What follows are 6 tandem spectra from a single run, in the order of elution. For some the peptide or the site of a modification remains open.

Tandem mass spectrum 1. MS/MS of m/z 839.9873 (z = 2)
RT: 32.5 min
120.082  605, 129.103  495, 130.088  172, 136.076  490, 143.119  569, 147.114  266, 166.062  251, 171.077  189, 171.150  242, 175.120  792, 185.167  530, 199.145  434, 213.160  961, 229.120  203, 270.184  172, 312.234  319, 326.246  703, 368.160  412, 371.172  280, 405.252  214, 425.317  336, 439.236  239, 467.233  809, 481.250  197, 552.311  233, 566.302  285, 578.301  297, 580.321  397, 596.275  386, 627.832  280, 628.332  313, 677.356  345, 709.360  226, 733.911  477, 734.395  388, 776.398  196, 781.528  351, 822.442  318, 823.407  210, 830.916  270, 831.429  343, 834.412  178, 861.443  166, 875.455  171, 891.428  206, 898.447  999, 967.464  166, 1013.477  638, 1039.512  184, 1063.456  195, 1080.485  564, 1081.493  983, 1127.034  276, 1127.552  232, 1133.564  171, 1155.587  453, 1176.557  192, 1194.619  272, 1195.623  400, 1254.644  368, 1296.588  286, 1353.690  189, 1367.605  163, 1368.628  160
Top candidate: VIIVVK(+14.02)DGPGFYTTR
Certainty: very likely, 90%
Monoisotopic mass: 1677.9454 Da
Precursor error: +8.7 ppm
Residues whose order the peaks leave open: V1-I2, G8-T14
Peak assignments:
mz,ion
120.082,F immonium
136.076,Y immonium
175.120,y_1+
185.167,a_2+
213.160,b_2+
326.246,b_3+
425.317,b_4+
578.301,y_10++
627.832,y_11++
628.332,y_11++ 13C
677.356,y_12++
733.911,y_13++
781.528,b_7+
823.407,y_7-H2O+
898.447,y_8+
1013.477,y_9+
1155.587,y_10+
1254.644,y_11+

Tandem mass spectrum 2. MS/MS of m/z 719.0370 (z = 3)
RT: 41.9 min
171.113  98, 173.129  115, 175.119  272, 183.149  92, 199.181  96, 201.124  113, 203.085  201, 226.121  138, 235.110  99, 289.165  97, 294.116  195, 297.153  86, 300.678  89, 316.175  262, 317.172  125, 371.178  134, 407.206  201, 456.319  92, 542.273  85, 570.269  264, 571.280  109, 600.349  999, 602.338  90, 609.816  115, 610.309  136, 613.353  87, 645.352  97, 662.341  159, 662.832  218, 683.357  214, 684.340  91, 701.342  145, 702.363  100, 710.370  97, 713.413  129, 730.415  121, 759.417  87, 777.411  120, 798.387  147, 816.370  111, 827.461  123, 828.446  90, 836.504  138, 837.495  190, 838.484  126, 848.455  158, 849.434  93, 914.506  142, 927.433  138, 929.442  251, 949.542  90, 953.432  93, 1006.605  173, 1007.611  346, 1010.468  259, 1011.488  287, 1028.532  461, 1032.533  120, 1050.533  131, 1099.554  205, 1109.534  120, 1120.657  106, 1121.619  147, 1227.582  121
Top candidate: (+27.99)-HQLYIDETVNSNIPTNLR
Certainty: likely, 80%
Peak assignments:
mz,ion
175.119,y_1+
294.116,b_2+
300.678,y_5++
407.206,b_3+
542.273,a_4+
570.269,b_4+
600.349,y_5+
683.357,b_5+
798.387,b_6+
827.461,y_7+
914.506,y_8+
927.433,b_7+
1010.468,b_8-H2O+
1028.532,y_9+
1109.534,b_9-H2O+

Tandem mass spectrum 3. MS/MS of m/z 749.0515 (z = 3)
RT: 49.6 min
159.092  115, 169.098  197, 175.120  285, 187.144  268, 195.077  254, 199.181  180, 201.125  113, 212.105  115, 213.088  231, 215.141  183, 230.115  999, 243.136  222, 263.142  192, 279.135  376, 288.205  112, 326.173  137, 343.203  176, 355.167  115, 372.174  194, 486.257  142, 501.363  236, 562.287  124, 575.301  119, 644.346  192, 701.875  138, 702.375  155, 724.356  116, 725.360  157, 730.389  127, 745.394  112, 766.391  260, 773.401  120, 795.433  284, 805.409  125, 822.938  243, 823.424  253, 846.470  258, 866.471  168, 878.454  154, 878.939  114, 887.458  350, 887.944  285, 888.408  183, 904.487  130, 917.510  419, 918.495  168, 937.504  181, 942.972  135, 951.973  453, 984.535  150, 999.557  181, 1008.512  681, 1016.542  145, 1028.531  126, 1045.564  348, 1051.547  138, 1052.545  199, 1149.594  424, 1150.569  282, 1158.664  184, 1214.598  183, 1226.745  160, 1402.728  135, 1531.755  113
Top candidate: TQLEELEDELQATEDAK(+14.02)LR
Certainty: likely, 80%
Peak assignments:
mz,ion
175.120,y_1+
212.105,b_2-H2O+
213.088,b_2-NH3+
215.141,internal LE-CO
230.115,b_2+
243.136,internal LE
288.205,y_2+
326.173,b_3-NH3+
343.203,b_3+
501.363,y_4+
644.346,y_11++
701.875,y_12++
702.375,y_12++ 13C
766.391,y_13++
822.938,y_14++
846.470,y_7+
878.454,y_15-H2O++
878.939,y_15-NH3++
887.458,y_15++
917.510,y_8+
942.972,y_16-H2O++
951.973,y_16++
1008.512,y_17++
1028.531,y_9-NH3+
1045.564,y_9+
1158.664,y_10+
1402.728,y_12+
1531.755,y_13+

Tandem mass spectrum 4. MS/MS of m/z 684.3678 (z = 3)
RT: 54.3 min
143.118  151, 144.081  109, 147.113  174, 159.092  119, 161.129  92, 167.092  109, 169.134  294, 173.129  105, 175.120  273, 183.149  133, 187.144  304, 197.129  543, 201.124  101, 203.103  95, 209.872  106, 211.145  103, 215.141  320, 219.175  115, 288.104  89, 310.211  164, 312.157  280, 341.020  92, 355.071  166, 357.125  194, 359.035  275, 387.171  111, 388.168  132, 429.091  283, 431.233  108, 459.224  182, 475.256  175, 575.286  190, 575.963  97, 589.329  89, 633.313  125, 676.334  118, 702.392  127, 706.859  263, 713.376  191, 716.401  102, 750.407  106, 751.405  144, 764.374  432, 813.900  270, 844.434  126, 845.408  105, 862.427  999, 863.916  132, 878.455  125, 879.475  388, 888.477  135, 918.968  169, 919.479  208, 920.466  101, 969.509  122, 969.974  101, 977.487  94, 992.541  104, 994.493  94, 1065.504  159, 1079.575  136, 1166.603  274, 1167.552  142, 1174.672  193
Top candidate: ITLPVDFVTADK(+14.02)FDENAK(+14.02)
Certainty: long shot, 30%
Runners-up: ITLPVDFVTADK(+14.02)FDE(+14.02)NAK, long shot, 25%; ITLPVDFVTAD(+14.02)KFDENAK(+14.02), long shot, 10%; ITLPVDFVTADKFD(+14.02)ENAK(+14.02), long shot, 10%
Same sequence; the site is what is uncertain.
Peak assignments (best match):
mz,ion
143.118,y_1-H2O+
161.129,y_1+
187.144,a_2+
197.129,b_2-H2O+
215.141,b_2+
310.211,b_3-H2O+
312.157,internal PVD
431.233,y_7-H2O++
459.224,internal PVDF
475.256,y_4+
575.286,y_10-NH3++
633.313,y_11++
706.859,y_12++
764.374,y_13++
813.900,y_14++
844.434,b_15-H2O++
862.427,y_15++
918.968,y_16++
969.509,y_17++
994.493,y_8+
1065.504,y_9+

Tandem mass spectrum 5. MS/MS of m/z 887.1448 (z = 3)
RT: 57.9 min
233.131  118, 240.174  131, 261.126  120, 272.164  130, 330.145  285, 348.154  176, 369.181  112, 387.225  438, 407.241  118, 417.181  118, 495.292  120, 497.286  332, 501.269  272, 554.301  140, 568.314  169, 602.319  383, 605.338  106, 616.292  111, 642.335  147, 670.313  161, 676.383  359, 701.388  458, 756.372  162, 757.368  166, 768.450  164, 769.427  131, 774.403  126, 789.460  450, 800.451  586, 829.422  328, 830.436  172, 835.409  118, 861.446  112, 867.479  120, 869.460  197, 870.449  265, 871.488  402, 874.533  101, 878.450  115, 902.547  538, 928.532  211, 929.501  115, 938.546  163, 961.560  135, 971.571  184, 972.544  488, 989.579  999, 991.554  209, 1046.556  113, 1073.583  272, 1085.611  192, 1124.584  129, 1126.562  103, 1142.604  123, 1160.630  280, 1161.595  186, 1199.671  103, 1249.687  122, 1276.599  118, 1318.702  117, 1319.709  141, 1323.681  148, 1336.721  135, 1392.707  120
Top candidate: RYTIAALLSPYSYSTTAVVTNPK(+14.02)E
Certainty: likely, 65%
Runners-up: RYTIAALLSPYSYSTTAVVTNPKE(+14.02), long shot, 25%
Same sequence; the site is what is uncertain.
Peak assignments (best match):
mz,ion
261.126,internal PY
272.164,y_2-H2O+
330.145,internal SPY-H2O
348.154,internal SPY
387.225,y_3+
495.292,b_9++
501.269,y_4+
602.319,y_5+
605.338,b_5+
676.383,b_6+
701.388,y_6+
789.460,b_7+
800.451,y_7+
871.488,y_8+
902.547,b_8+
971.571,b_9-H2O+
972.544,y_9+
989.579,b_9+
1073.583,y_10+
1142.604,y_11-H2O+
1160.630,y_11+
1161.595,y_22-H2O++
1249.687,b_11+
1318.702,b_12-H2O+
1319.709,b_12-NH3+
1323.681,y_12+
1336.721,b_12+
1392.707,y_13-H2O+

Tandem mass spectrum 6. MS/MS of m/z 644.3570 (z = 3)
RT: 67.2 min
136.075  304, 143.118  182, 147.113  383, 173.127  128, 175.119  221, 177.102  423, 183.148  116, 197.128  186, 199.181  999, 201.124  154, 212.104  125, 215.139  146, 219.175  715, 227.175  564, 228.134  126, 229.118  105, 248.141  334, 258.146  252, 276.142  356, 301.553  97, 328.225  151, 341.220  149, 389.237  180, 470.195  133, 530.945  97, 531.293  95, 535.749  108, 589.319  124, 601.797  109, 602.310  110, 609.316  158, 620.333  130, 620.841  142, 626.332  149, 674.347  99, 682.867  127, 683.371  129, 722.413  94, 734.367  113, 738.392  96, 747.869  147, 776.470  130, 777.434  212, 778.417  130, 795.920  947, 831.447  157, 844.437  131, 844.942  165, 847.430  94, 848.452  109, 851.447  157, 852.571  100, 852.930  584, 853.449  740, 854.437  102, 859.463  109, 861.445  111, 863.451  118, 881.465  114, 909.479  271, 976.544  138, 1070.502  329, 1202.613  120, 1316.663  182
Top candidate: ILNPEEIEK(+14.02)YVAEIEK
Certainty: toss-up, 55%
Runners-up: ILNPEE(+14.02)IEKYVAEIEK, long shot, 15%; ILNPEEIE(+14.02)KYVAEIEK, long shot, 15%
Same sequence; the site is what is uncertain.
Peak assignments (best match):
mz,ion
136.075,Y immonium
147.113,y_1+
199.181,a_2+
227.175,b_2+
258.146,y_2-H2O+
341.220,b_3+
389.237,y_3+
530.945,y_13+++
589.319,y_5+
674.347,y_11-NH3++
682.867,y_11++
683.371,y_11++ 13C
738.392,y_12-H2O++
795.920,y_13++
844.437,y_14-NH3++
844.942,y_14-NH3++ 13C
851.447,y_7+
852.930,y_14++
909.479,y_15++
976.544,y_8-NH3+

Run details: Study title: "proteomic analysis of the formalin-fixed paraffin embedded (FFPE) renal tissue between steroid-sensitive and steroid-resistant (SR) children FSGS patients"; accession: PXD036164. The biological source of the sample is Homo sapiens. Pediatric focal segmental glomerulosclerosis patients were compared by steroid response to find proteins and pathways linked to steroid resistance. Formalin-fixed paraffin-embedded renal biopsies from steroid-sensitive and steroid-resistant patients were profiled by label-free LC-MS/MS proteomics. Sample conditions: material: kidney biopsy, formalin-fixed paraffin-embedded; clinical group: focal segmental glomerulosclerosis (children). The digest was prepared with trypsin. The instrument was Q Exactive HF, and the fragmentation method was HCD.